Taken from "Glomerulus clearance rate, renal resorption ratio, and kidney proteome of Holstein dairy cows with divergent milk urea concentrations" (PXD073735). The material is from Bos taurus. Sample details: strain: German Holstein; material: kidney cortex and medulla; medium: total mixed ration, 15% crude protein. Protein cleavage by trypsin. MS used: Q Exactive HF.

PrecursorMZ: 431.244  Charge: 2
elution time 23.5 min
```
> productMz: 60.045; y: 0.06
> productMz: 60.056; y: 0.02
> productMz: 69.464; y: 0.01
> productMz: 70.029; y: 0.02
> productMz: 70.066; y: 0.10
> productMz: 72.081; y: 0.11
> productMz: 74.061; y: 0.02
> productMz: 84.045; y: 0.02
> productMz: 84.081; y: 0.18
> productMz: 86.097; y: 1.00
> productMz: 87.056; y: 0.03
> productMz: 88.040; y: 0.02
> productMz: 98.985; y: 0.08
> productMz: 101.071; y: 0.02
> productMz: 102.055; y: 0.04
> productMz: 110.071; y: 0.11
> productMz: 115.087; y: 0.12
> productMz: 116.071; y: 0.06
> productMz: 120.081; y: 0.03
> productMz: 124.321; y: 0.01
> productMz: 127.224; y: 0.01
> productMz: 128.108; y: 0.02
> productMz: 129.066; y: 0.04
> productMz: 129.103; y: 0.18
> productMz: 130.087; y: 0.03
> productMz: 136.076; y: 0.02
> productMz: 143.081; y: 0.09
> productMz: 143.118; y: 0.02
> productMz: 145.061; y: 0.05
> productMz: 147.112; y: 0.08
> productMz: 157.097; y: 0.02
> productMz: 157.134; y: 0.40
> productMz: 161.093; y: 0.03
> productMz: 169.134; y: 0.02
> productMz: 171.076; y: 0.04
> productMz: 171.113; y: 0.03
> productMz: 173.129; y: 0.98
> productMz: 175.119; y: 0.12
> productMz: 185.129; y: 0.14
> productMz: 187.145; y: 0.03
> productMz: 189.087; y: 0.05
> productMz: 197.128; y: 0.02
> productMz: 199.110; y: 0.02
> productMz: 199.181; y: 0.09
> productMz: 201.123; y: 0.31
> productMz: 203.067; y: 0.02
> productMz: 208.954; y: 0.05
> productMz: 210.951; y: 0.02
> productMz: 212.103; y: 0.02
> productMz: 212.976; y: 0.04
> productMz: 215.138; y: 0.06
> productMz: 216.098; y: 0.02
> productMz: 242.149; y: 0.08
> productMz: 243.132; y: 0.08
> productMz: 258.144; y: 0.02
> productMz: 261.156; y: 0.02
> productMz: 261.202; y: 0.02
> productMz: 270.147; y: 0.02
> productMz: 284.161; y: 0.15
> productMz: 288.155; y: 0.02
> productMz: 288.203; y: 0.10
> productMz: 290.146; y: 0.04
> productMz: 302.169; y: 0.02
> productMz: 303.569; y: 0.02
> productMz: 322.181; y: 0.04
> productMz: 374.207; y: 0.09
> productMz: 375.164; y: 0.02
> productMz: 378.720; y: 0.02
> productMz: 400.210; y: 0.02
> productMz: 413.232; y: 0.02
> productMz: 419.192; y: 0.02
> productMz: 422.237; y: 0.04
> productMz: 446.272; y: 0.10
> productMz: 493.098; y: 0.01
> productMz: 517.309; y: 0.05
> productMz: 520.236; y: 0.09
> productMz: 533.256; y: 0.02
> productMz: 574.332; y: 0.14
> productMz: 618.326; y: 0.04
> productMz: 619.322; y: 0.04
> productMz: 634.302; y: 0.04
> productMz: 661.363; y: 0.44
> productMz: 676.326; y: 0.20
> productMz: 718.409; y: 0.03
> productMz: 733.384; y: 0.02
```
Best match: SLSGAGTLR (very high)
Modified residues: none
Molecular formula: C35H64N12O13
Monoisotopic mass: 860.4716 Da
Organism: Bos taurus
Precursor neutral mass: 860.473 Da
Residues the ladder does not order: S1-L2, G6-T7
Peak assignments:
60.05 → a1
74.06 → Imm-T
86.10 → Imm-L/I
101.07 → GA-CO internal
129.07 → GA internal
145.06 → SG internal
173.13 → a2
175.12 → y1
187.15 → TL-CO internal
197.13 → TL-H2O internal
201.12 → b2
215.14 → TL internal
216.10 → SGA internal
258.14 → LSG internal
270.15 → b3-H2O
288.16 → b3
288.20 → y2
322.18 → y7-H2O++
378.72 → y8-H2O++
422.24 → prec-H2O++
446.27 → y4
517.31 → y5
574.33 → y6
661.36 → y7